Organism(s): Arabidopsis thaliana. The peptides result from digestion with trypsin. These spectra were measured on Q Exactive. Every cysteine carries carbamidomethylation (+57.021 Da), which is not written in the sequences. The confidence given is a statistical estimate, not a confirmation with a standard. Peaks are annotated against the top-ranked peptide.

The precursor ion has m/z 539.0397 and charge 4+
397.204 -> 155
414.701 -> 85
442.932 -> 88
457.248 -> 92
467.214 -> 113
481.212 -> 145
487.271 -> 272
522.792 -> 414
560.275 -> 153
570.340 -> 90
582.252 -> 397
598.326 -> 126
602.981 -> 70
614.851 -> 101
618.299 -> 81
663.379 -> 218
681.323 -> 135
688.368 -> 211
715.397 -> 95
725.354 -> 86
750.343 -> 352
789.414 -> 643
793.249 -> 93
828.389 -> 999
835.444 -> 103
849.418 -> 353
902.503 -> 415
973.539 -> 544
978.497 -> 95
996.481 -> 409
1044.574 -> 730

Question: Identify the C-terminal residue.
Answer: K, lysine.

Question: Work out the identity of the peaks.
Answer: 397.204 = y3, 414.701 = b7++, 487.271 = y8++, 522.792 = y9++, 560.275 = y4, 614.851 = y11++, 663.379 = y12++, 688.368 = y5, 789.414 = y6, 828.389 = b7, 902.503 = y7, 973.539 = y8, 996.481 = b9, 1044.574 = y9

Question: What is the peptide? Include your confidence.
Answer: FVTHIDDPAIAALTKYYSK 99%

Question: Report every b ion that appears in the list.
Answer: b7 and b9.

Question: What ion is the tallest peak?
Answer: m/z 828.389 is assigned as b7, that is, the first 7 residues (FVTHIDD), charge 1+.